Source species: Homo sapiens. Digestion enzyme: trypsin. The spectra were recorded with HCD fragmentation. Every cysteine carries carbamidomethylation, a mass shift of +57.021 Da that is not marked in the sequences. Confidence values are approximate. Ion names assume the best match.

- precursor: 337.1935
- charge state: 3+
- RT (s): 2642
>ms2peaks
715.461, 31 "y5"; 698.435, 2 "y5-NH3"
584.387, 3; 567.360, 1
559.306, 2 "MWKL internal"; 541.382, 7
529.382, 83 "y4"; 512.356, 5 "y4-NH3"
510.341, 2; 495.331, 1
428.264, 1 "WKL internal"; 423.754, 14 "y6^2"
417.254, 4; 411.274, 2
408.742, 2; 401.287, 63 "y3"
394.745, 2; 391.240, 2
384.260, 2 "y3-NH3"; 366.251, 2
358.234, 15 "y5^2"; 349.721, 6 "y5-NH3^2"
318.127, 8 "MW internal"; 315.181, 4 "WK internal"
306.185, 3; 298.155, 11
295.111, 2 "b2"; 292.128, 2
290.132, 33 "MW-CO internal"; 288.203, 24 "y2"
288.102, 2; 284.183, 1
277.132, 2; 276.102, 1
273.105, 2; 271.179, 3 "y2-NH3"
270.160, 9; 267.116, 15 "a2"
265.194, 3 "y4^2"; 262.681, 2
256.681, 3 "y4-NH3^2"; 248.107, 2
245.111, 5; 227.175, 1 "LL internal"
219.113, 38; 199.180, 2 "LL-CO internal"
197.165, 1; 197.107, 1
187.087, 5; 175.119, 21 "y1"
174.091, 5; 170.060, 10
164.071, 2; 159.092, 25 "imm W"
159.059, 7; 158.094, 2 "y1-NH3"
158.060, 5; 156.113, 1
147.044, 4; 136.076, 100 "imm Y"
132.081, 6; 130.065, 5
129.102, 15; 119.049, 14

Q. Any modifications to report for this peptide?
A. Modifications to report: none.

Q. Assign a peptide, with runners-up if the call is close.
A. YMWKLLR
ID confidence: high, 99%

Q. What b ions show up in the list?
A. b2.

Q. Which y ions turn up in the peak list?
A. y1, y2, y3, y4, y5 and y6.

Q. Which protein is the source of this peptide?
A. Sperm acrosome membrane-associated protein 1 (SPACA1, Q9HBV2), residues 149 to 155.

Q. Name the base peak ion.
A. Peak m/z 136.076 -> imm Y: the immonium ion of tyrosine.